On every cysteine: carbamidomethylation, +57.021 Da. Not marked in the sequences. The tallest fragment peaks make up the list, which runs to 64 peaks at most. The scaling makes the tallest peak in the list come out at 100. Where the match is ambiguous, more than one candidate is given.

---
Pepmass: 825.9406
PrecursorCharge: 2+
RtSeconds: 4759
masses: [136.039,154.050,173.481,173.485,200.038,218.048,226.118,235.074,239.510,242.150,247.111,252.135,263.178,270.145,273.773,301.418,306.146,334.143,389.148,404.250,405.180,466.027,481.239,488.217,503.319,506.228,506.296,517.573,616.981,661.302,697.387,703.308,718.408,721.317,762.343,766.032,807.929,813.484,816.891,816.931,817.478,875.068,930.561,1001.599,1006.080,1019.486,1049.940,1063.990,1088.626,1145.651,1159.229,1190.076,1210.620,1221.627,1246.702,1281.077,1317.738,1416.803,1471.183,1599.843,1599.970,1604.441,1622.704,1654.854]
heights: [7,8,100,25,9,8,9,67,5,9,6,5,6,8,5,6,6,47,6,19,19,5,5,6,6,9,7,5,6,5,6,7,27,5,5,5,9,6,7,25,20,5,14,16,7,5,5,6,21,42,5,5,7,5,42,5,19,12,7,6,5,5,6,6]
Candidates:
1) SM(ox)VATGSALVNTVTGVK [99%]
Modified residues: oxidation on M2 | Elemental formula: C69H123N19O25S | Error: +0.5 ppm | Intensity explained: 55% | Bond coverage: 11 of 16 | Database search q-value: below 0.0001 | Taxon: Chlamydomonas reinhardtii
Peak annotations:
ion	m/z
y4	404.250
y5 +V	503.319
y7 +NT	718.408
y8 +V	817.478
y9 +L	930.561
y10 +A	1001.599
y11 +S	1088.626
y12 +G	1145.651
y13 +T	1246.702
y14 +A	1317.738
y15 +V	1416.803
b2 +SM(ox)	235.074
b3 +V	334.143
b4 +A	405.180
b5 +T	506.228
b8 +GSA	721.317
b3-CH4SO	270.145
b5-H2O	488.217
b8-H2O	703.308
a3	306.146
precursor-H2O++	816.931
internal-M(ox)V	247.111

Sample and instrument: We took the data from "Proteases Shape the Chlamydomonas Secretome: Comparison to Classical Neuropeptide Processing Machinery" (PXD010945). Source species: Chlamydomonas reinhardtii. The protease here was trypsin. Instrument used: Orbitrap Fusion. Fragmentation used: HCD.